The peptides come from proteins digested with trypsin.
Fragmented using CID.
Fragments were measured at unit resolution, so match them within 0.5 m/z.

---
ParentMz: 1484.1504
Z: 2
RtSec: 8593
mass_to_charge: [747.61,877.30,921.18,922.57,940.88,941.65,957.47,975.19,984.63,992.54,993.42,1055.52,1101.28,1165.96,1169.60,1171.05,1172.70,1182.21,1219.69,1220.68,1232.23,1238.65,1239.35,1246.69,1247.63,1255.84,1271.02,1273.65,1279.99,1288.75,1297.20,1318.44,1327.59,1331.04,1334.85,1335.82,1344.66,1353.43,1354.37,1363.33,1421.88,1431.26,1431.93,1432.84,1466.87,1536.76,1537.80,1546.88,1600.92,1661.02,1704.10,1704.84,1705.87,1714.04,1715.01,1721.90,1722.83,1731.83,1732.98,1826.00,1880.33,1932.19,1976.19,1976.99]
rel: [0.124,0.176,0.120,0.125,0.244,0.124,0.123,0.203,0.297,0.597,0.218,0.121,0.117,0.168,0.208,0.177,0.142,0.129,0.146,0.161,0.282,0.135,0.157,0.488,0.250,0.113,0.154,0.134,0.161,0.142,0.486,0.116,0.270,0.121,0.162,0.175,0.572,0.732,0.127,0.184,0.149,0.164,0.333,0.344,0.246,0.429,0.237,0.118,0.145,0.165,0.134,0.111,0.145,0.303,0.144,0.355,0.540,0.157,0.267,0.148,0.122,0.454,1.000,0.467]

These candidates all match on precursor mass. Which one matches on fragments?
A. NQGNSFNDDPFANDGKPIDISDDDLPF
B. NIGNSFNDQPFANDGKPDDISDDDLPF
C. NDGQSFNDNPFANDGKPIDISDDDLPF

A - NQGNSFNDDPFANDGKPIDISDDDLPF.

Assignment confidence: confident, 99%
Ion assignments: {"b8": 877.30, "b9": 992.54, "b9 iso1": 993.42, "b11-NH3": 1219.69, "b23²⁺": 1239.35, "y11": 1246.69, "y11 iso1": 1247.63, "y24²⁺": 1334.85, "b25²⁺": 1353.43, "y25²⁺": 1363.33, "b13": 1421.88, "y13": 1431.93, "y13 iso1": 1432.84, "b14": 1536.76, "b14 iso1": 1537.80, "y14": 1546.88, "y15": 1661.02, "b16-NH3": 1704.84, "b16-NH3 iso1": 1705.87, "b16": 1721.90, "y16": 1731.83, "b18": 1932.19, "y18": 1976.19}